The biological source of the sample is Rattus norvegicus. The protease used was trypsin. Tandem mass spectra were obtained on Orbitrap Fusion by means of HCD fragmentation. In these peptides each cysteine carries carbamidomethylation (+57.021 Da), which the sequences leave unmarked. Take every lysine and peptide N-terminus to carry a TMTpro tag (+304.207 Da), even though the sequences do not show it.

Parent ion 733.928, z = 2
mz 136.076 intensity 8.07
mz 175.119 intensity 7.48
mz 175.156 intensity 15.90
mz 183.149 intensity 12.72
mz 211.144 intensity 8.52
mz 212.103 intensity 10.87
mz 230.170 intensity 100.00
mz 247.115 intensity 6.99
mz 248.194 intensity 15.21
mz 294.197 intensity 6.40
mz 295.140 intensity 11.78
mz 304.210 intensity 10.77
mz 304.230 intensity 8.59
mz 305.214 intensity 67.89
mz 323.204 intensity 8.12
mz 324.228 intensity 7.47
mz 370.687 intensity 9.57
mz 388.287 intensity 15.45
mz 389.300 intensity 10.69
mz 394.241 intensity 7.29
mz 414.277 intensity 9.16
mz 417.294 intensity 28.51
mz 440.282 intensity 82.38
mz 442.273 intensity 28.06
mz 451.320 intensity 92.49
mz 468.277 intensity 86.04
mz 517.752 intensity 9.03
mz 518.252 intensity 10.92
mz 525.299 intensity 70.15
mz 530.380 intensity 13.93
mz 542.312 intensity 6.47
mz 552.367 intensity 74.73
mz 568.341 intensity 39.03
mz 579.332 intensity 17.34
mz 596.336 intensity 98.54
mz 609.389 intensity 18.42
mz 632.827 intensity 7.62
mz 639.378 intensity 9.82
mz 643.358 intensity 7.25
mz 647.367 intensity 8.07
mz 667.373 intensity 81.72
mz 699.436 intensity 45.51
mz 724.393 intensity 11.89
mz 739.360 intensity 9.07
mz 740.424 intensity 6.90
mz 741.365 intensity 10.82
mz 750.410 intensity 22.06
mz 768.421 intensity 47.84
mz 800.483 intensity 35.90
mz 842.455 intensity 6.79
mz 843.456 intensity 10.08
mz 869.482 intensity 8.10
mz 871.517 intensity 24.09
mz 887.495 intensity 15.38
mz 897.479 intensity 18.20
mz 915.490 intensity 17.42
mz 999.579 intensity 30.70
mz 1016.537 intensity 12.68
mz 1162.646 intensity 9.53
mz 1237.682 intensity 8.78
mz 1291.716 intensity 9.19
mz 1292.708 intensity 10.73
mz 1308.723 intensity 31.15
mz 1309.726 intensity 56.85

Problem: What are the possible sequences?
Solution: YGAATFTK
Certainty: 0.99
Runners-up: none in contention

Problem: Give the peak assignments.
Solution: 136.076 imm Y, 305.214 tag ion, 440.282 a1, 451.320 y1, 468.277 b1, 525.299 b2, 552.367 y2, 568.341 a3, 596.336 b3, 639.378 a4, 667.373 b4, 699.436 y3, 740.424 a5, 750.410 b5-H2O, 768.421 b5, 800.483 y4, 871.517 y5, 887.495 a6, 897.479 b6-H2O, 915.490 b6, 999.579 y7, 1016.537 b7

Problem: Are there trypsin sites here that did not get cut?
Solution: No site was missed.

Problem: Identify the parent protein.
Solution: Alpha-1-macroglobulin (A1m, Q63041), residues 1287 to 1294; it is shared, with other genes numbering 1.

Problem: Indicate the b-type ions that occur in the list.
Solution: b1, b2, b3, b4, b5, b6 and b7.

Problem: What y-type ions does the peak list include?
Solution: y1, y2, y3, y4, y5 and y7.